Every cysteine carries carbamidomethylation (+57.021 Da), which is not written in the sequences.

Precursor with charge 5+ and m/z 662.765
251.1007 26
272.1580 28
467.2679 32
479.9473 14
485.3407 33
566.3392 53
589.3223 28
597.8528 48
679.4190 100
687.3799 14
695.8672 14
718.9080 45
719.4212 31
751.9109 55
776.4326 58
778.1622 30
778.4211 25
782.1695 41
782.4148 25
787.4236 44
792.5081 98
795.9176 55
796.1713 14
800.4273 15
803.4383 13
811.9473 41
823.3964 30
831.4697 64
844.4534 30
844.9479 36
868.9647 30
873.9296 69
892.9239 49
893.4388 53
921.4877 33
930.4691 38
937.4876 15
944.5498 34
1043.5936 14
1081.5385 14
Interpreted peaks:
597.8528,y9^2
718.9080,y11^2 +LE
776.4326,y12^2 +D
811.9473,y13^2 +A
868.9647,y14^2 +N
921.4877,y23^3
272.1580,b3 +LAS
566.3392,b10^2
687.3799,b12^2 +LE
751.9109,b13^2 +E
787.4236,b14^2 +A
844.4534,b15^2 +N
937.4876,b17^2 +AD
803.4383,y13-NH3^2
1081.5385,y18-NH3^2
1043.5936,b9-NH3
778.4211,b14-H2O^2
844.9479,b15^2 13C
Potential peptides:
  LASYLEKVRALEEANADLEVKIRDWHLK (fairly high, 90%)
Mods: none
Monoisotopic mass: 3308.7881 Da
Matched intensity: 40%
Protein match: Keratin, type I cytoskeletal 13 (KRT13, P13646)
Precursor neutral mass: 3308.789 Da
Residues whose order the peaks leave open: L1-S3, Y4-L5, E6-A10, L11-E12, L18-E19, V20-K28

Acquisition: Species sampled: Homo sapiens. Sample details: material: urine; method: MStern blot, Q Exactive, 75 min gradient, DDA. The sample was digested using trypsin. The data were collected using HCD fragmentation.